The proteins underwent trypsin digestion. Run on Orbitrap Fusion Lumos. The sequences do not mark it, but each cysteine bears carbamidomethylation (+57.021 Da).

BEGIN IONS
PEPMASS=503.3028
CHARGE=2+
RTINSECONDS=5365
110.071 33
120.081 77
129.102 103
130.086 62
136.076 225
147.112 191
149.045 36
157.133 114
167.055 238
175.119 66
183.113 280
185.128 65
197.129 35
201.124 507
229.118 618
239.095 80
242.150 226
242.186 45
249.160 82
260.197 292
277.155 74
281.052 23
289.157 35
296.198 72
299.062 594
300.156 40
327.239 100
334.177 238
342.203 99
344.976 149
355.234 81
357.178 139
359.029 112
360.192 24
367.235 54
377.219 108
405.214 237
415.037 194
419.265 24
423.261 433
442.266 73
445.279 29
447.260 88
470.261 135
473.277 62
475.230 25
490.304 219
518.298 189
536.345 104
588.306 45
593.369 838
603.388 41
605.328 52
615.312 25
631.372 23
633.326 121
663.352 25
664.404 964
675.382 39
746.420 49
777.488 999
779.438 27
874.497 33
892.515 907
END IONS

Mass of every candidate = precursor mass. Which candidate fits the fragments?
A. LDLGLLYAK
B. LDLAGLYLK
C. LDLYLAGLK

Final answer: B, LDLAGLYLK. b and y ions that find a matching peak: 6 for A, 11 for B and 8 for C.

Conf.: 0.99
Peak annotations: 129.102 = y1-18, 130.086 = y1-17, 136.076 = immonium Y, 147.112 = y1, 157.133 = int LA-28, 185.128 = int LA, 201.124 = a2, 229.118 = b2, 242.150 = int LAG, 242.186 = y2-18, 249.160 = int LY-28, 260.197 = y2, 277.155 = int LY, 300.156 = int DLA, 334.177 = int GLY, 342.203 = b3, 355.234 = int LAGL, 357.178 = int DLAG, 405.214 = int AGLY, 423.261 = y3, 442.266 = a5, 447.260 = int GLYL, 470.261 = b5, 536.345 = y4, 593.369 = y5, 664.404 = y6, 777.488 = y7, 874.497 = y8-18, 892.515 = y8